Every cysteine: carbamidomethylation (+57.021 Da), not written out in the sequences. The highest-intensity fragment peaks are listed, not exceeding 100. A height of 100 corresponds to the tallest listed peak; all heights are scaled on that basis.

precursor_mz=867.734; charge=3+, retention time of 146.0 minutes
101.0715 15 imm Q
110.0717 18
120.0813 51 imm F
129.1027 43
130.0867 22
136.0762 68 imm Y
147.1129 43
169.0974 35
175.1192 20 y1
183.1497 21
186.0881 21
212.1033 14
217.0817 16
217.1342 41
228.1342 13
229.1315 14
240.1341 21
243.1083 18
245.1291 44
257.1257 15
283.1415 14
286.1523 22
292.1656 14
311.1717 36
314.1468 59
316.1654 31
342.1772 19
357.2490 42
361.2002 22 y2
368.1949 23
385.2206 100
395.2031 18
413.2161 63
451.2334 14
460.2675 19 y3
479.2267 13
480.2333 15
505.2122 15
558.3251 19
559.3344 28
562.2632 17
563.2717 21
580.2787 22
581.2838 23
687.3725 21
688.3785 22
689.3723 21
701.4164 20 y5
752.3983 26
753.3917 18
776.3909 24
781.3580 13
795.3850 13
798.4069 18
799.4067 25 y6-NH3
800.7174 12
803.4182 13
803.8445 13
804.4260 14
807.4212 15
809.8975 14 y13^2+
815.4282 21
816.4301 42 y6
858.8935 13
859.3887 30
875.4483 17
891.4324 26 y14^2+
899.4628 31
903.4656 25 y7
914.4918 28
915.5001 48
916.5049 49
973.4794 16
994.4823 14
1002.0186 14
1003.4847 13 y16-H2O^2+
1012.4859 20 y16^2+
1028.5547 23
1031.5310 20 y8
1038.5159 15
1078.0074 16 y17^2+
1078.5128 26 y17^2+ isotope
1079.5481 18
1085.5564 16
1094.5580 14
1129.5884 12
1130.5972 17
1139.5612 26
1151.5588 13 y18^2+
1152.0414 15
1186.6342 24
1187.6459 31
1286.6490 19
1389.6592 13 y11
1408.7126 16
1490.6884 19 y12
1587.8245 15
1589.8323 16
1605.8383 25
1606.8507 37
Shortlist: {"SDPFMEIYKTNEDQSDQLVWR": "99%"}
Theoretical neutral mass: 2600.1853 Da | From protein: Copine-6 (CPNE6, O95741) | Species: Homo sapiens | Measured neutral mass: 2600.180 Da

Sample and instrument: The sample was sourced from Homo sapiens. Conditions of this sample: material: brain tissue; clinical group: idiopathic Parkinson's disease. The proteins were cleaved with trypsin. Measured on Q Exactive HF (HCD).